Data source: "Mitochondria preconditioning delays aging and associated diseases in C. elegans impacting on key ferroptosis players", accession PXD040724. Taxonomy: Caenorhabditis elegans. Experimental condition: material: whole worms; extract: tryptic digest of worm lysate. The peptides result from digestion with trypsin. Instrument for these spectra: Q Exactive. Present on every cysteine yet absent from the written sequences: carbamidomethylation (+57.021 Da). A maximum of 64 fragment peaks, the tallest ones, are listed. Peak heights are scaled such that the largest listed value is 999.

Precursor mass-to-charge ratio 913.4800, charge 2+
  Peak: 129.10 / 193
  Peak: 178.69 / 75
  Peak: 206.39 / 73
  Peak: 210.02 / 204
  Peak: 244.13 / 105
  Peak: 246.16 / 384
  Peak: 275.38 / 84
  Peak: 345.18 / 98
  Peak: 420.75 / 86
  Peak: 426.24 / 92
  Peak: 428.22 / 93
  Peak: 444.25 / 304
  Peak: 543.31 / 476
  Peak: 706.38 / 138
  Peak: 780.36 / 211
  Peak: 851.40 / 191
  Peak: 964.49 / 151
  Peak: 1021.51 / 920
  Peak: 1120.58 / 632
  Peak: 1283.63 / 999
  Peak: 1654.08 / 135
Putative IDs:
#1 VTDKVYVGLAGFQSDAR - 99%
Formula: C81H128N22O26
Precursor mass error: +4.6 ppm
Cleavages seen: 8 of 16
Protein match: Proteasome subunit beta type-3 (pbs-3, Q23237)
Residues: 45-61
Protein's organism: Caenorhabditis elegans
Labelled peaks:
* 246.16 = y2
* 780.36 = y7
* 851.40 = y8
* 964.49 = y9
* 1021.51 = y10
* 1120.58 = y11
* 1283.63 = y12
* 444.25 = b4
* 543.31 = b5
* 706.38 = b6
* 426.24 = b4-H2O
* 244.13 = internal-DK
* 345.18 = internal-TDK